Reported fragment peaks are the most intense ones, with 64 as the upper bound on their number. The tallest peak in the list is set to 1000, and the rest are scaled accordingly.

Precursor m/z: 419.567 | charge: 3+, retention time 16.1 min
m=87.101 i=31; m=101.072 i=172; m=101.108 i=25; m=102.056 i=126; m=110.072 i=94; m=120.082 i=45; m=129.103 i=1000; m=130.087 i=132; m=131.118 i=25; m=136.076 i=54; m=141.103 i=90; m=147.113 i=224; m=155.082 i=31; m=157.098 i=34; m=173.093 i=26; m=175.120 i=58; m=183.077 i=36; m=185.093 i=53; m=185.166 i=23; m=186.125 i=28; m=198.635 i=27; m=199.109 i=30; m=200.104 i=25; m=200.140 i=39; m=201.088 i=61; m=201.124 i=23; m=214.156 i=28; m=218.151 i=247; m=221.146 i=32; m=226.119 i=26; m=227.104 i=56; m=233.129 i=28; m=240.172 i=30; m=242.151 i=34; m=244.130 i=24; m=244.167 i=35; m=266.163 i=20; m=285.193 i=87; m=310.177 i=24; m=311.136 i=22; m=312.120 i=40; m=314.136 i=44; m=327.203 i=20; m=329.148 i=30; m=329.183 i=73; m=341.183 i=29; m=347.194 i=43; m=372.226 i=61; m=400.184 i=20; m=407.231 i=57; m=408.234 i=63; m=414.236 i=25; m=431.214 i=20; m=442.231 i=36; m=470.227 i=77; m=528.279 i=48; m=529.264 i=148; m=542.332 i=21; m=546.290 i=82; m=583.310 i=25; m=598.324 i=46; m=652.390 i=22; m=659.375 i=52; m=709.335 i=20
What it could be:
1) (+57.02)-VKSPELQAEAK | 0.85
Matched intensity: 74% | Bond coverage: 8 of 10 | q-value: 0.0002
Matched peaks:
Imm-Q 101.072
Imm-K 101.108
Imm-E 102.056
a_1 129.103
y_1-NH3 130.087
y_1 147.113
b_1 157.098
internal AE-CO 173.093
internal AE-H2O 183.077
internal SP 185.093
internal PE-CO 199.109
internal QA 200.104
y_2-H2O 200.140
internal AE 201.088
y_2-NH3 201.124
internal LQ-CO 214.156
y_2 218.151
internal PE 227.104
internal LQ 242.151
b_2 285.193
internal QAE-H2O 311.136
internal SPE 314.136
internal QAE 329.148
y_3-H2O 329.183
y_3 347.194
b_3 372.226
internal QAEA 400.184
internal KSPE 442.231
y_5-H2O 528.279
y_5-NH3 529.264
y_5 546.290
b_5 598.324
y_6 659.375

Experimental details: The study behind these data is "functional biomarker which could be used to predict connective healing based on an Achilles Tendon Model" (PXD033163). Organism(s): Homo sapiens. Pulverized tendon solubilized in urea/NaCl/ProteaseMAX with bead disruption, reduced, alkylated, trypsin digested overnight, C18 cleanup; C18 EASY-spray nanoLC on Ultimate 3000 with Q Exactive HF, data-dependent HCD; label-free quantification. Experimental condition: material: Achilles tendon biopsy; clinical group: acute Achilles tendon rupture; method: C18 nanoLC, Q Exactive HF, data-dependent HCD. The proteins had been digested by trypsin. Fragmentation by HCD.